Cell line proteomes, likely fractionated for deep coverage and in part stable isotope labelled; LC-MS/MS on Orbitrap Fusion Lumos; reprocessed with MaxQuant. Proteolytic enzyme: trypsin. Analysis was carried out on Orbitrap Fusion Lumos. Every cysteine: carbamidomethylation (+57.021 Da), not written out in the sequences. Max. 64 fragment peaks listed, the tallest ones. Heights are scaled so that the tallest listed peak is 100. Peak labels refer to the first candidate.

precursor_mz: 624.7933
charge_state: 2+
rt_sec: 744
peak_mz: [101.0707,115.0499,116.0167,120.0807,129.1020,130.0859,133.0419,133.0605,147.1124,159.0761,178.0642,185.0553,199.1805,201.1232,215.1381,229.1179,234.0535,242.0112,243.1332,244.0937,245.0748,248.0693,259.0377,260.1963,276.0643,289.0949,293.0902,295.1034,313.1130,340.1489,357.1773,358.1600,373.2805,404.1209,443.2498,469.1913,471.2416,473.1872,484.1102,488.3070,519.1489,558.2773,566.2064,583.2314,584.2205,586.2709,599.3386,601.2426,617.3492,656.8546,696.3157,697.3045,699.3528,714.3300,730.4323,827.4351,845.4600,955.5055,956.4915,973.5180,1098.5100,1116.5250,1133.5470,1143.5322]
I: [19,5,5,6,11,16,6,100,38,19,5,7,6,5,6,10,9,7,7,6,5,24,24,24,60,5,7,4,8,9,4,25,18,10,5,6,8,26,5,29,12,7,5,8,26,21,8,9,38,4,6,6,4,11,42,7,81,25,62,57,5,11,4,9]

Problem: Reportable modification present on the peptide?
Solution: No, nothing to report.

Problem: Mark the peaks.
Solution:
147.1124 → y1+
260.1963 → y2+
373.2805 → y3+
488.3070 → y4+
617.3492 → y5+
730.4323 → y6+
845.4600 → y7+
973.5180 → y8+
1133.5470 → y9+
276.0643 → b2+
404.1209 → b3+
519.1489 → b4+
129.1020 → y1-H2O+
130.0859 → y1-NH3+
599.3386 → y5-H2O+
955.5055 → y8-H2O+
956.4915 → y8-NH3+
1116.5250 → y9-NH3+
558.2773 → y9-H2O++
248.0693 → a2+
201.1232 → internal DL-CO
215.1381 → internal LE-CO
229.1179 → internal DL
243.1332 → internal LE
244.0937 → internal QD
245.0748 → internal ED
289.0949 → internal CQ
340.1489 → internal DLE-H2O
357.1773 → internal QDL
358.1600 → internal DLE
471.2416 → internal LEDL
473.1872 → internal DLED
101.0707 → imm. Q
133.0419 → imm. C(cam)

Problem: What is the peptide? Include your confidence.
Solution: DCQDLEDLIK
Confidence in the match: 0.99

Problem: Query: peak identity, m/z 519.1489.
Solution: The peak at m/z 519.1489 is b4+: the first 4 residues (DCQD), charge 1+.

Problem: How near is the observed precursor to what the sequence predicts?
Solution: A theoretical m/z of 624.7925 puts the error at +1.3 ppm.

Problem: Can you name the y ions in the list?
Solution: y1, y2, y3, y4, y5, y6, y7, y8 and y9.

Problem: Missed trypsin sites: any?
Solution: No missed cleavages.